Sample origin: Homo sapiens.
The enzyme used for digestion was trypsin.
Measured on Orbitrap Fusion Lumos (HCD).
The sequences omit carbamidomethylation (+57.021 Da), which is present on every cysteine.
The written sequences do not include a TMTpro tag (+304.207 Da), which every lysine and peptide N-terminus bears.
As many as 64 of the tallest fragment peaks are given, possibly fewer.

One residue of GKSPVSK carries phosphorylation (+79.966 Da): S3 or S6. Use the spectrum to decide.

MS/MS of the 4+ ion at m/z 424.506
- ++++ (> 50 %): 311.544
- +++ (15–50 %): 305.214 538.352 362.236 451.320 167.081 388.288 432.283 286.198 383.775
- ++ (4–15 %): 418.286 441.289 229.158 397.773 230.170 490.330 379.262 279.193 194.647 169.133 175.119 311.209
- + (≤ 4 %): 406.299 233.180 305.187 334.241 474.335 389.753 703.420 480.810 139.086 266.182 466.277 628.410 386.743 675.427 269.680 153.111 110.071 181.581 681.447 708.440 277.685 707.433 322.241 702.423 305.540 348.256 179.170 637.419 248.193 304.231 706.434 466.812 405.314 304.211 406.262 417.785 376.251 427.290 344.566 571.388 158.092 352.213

Agreement with y2 2+ at 269.680, y2 at 538.352 and y3 at 637.419 is found for S3 but not for S6. Result: site S3, GKS[+79.9663]PVSK.

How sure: 99%
Labelled peaks:
y2 2+: 269.680
intact tag: 305.214
a1: 334.241
b1: 362.236
b2 2+: 397.773
b3-H3PO4 2+: 432.283
y1: 451.320
b4-H3PO4 2+: 480.810
y2: 538.352
y3: 637.419